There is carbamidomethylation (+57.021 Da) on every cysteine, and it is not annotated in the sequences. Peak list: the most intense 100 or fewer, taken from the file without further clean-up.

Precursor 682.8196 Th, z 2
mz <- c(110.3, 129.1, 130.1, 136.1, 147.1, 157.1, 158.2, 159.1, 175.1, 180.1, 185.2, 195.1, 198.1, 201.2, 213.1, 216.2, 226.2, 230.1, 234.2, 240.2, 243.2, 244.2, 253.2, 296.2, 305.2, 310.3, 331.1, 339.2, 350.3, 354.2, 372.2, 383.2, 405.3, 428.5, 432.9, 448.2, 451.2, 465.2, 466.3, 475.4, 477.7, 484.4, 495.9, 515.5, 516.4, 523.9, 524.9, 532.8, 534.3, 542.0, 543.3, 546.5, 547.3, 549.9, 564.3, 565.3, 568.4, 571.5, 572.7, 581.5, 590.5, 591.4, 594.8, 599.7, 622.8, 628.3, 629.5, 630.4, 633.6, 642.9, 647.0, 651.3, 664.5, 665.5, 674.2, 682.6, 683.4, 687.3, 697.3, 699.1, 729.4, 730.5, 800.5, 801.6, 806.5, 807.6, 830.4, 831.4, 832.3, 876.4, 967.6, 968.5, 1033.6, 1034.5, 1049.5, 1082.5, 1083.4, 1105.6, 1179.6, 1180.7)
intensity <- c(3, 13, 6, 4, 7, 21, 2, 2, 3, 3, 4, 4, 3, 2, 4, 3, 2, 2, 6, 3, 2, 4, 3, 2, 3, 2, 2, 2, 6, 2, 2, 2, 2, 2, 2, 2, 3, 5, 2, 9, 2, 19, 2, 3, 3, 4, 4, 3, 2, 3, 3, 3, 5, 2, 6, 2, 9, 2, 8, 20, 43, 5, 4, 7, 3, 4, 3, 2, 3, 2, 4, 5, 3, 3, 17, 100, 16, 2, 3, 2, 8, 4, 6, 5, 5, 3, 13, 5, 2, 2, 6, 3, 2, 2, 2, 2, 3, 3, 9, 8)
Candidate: EAEAYSNEVQPK
Confidence: highly likely, 90%
Modified residues: none
Calculated monoisotopic mass: 1363.6256 Da
Error: -0.7 ppm
Bonds covered: 6 of 11
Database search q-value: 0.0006
Residues whose order the peaks leave open: E1-A2, E3-Y5, N7-V9
Interpreted peaks: 129.1 -> y1-H2O+ | 136.1 -> Imm-Y | 147.1 -> y1+ | 201.2 -> b2+ | 226.2 -> y2-H2O+ | 244.2 -> y2+ | 354.2 -> y3-H2O+ | 372.2 -> y3+ | 383.2 -> b4-H2O+ | 564.3 -> b5+ | 565.3 -> b5+ 13C | 651.3 -> b6+ | 674.2 -> prec-H2O++ | 697.3 -> y6-NH3+ | 876.4 -> b8-H2O+

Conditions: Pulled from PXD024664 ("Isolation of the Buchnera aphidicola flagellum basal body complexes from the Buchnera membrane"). Taxonomy: Buchnera aphidicola str. APS (Acyrthosiphon pisum). Experimental condition: strain: APS (symbiont of Acyrthosiphon pisum); material: Buchnera cells isolated from pea aphids; host: Acyrthosiphon pisum line LSR1, 4th instar. The protease here was trypsin. MS used: Orbitrap Fusion. Expect fragment mass errors of up to 0.5 m/z.